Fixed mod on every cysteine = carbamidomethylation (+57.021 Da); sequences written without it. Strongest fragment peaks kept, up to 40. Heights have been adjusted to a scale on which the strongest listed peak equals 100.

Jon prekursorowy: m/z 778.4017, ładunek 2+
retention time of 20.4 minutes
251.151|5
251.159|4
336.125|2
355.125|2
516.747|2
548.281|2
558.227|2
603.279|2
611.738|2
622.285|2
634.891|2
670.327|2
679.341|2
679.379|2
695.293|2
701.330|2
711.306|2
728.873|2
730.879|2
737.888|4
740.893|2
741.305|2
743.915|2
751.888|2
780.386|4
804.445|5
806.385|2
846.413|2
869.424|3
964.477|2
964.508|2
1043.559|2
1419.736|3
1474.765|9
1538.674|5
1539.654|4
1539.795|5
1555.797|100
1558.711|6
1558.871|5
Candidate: HIFDELNIQNNAK
Reliability: 0.90
Modified residues: none | Calculated mass: 1554.7791 Da | Bonds covered: 3 of 12 | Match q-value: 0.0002 | From protein: Methyltransferase, putative (PBANKA_1318900, A0A509ARQ1) | Location: 32-44 | Protein's organism: Plasmodium berghei | Observed mass: 1554.789 Da | Order not shown by the fragments: H1-I2, F3-D4, E5-N7, I8-K13
Peak annotations:
251.15,b2
869.42,b7
964.48,b8-H2O
1043.56,y9

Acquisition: The sample was digested using trypsin. Tandem mass spectra were obtained on timsTOF Pro.